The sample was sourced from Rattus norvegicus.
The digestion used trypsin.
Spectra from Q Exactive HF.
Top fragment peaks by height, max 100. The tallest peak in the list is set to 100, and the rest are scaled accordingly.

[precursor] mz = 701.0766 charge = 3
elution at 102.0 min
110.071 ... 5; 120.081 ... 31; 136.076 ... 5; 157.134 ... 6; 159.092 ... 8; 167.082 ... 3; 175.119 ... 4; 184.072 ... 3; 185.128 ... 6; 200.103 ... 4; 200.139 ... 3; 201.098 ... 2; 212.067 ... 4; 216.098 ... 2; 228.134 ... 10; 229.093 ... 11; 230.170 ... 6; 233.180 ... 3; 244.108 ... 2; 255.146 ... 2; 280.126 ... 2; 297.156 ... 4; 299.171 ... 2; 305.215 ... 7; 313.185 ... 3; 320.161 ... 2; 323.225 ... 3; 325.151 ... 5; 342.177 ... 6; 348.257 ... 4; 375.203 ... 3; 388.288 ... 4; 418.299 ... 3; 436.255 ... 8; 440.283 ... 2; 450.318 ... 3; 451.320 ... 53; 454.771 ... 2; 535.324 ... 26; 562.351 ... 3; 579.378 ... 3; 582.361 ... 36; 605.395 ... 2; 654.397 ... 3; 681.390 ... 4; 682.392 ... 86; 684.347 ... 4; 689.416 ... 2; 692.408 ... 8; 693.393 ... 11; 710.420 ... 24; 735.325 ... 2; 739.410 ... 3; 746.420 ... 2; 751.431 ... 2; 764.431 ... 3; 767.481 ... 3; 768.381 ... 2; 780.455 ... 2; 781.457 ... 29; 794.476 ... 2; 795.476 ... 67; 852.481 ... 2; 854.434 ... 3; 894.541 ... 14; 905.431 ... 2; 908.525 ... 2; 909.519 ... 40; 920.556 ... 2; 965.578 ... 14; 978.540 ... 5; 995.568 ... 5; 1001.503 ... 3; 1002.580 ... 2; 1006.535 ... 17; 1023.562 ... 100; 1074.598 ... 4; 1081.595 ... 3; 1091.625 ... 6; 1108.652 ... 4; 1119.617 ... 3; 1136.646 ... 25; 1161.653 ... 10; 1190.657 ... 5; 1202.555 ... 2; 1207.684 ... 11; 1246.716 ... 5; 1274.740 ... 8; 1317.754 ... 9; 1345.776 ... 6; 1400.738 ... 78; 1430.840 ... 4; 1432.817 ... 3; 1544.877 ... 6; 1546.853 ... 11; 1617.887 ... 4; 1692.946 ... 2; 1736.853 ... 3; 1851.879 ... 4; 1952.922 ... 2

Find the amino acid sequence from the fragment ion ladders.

For the precursor at m/z 701.0766 in charge state 3+, the neutral mass is 2100.208 Da.

In the y series, reading runs from the C-terminus and begins at water plus a proton (19.018):
y1 451.320: +432.302 = K(+304.21)
y2 582.361: +131.041 = M
y3 710.420: +128.059 = Q
y4 781.457: +71.037 = A
y5 894.541: +113.084 = L/I
y6 965.578: +71.037 = A
Delta (MH+ - last y): 1135.64 = an unresolved gap

Start at 1.007 (a proton) and follow the b series from the N-terminus:
b1 436.255: +435.248 = M with the terminal +304.21
b2 535.324: +99.069 = V
b3 682.392: +147.068 = F
b4 795.476: +113.084 = L/I
b5 909.519: +114.043 = N
b6 1023.562: +114.043 = N
b7 1136.646: +113.084 = L/I
b8 1207.684: +71.038 = A

Result: (+304.21)-MVFINNIALAQMK(+304.21), 2100.208 Da (calculated). The steps do not tell L from I, so the letters chosen there are not shown by the ladders.

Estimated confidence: 0.99
Ion assignments: {"imm. F": 120.08, "IA-CO internal": 157.13, "IA internal": 185.13, "AQ internal": 200.10, "IN-CO internal": 200.14, "NN-CO internal": 201.10, "IN internal": 228.13, "NN internal": 229.09, "NIA internal": 299.17, "whole tag": 305.22, "LAQ internal": 313.19, "INN internal": 342.18, "FIN internal": 375.20, "b_1": 436.26, "y_1": 451.32, "b_2": 535.32, "y_2": 582.36, "a_3": 654.40, "b_3": 682.39, "y_3-H2O": 692.41, "y_3-NH3": 693.39, "y_3": 710.42, "y_4-NH3": 764.43, "a_4": 767.48, "y_4": 781.46, "b_4": 795.48, "y_5": 894.54, "b_5": 909.52, "y_6": 965.58, "a_6": 995.57, "b_6-NH3": 1006.54, "b_6": 1023.56, "a_7": 1108.65, "b_7-NH3": 1119.62, "b_7": 1136.65, "b_8-NH3": 1190.66, "b_8": 1207.68}